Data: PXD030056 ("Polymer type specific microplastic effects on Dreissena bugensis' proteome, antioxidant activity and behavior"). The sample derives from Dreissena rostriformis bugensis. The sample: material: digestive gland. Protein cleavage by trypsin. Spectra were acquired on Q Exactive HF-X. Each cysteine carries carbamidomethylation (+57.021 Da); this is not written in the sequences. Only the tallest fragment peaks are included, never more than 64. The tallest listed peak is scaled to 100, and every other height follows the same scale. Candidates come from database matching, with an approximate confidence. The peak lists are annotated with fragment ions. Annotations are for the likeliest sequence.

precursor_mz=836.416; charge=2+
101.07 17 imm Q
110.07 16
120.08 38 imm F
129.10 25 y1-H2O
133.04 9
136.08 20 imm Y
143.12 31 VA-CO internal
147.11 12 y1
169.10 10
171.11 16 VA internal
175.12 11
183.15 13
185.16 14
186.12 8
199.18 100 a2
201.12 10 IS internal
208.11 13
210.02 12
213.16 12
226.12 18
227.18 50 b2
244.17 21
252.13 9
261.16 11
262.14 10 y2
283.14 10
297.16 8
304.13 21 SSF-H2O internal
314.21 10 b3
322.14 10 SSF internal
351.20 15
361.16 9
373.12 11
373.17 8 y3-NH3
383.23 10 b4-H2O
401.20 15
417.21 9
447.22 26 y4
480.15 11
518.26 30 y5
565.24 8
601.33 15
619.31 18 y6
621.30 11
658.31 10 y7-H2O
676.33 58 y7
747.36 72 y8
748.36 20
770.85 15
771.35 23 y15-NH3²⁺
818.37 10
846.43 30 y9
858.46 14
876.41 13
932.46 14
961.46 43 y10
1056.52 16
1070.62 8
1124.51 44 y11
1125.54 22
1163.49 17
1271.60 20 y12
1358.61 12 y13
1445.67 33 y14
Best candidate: LISSFYDVAGTAGQDK (confidence 0.99)
Mods: none
Formula: C74H114N18O26
Calculated mass: 1670.8152 Da
Backbone bonds with an ion: 13 of 15
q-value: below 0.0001
Source protein: Glutathione S-transferase omega (DPMN_171246, A0A9D4E1C5)
Position in protein: 154-169
Residues the ladder does not order: G13-Q14